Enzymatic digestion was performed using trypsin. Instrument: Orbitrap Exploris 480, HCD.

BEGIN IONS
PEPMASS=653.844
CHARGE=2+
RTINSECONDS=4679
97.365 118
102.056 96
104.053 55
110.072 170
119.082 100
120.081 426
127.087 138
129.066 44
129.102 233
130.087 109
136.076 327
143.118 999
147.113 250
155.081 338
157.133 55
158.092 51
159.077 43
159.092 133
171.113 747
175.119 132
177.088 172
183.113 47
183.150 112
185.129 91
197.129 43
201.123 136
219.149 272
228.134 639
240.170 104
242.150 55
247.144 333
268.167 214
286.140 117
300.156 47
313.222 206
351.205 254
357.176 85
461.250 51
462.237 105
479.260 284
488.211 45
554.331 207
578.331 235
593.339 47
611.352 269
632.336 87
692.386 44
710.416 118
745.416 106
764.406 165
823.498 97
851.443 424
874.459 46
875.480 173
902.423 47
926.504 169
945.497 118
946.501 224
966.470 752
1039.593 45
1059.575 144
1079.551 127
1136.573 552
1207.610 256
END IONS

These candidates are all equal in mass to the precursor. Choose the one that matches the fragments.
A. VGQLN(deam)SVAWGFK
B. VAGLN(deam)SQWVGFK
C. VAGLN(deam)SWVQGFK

Best fit: C
b and y ions with a match: 3 for A, 10 for B and 12 for C.

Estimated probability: 99%
Fragment assignments:
  143.118 a2
  966.470 y8
  171.113 b2
  228.134 b3
  1136.573 y10
  120.081 immonium F
  851.443 y7
  479.260 y4
  1207.610 y11
  351.205 y3
  147.113 y1
  578.331 y5
  129.102 y1-H2O
  764.406 y6
  159.092 immonium W
  1079.551 y9
  286.140 int(GLN(deam))
  130.087 y1-NH3
  462.237 y4-NH3
  357.176 int(AGLN(deam))
  242.150 int(AGL)
  461.250 y4-H2O
  488.211 int(N(deam)SWV)
  129.066 int(AG)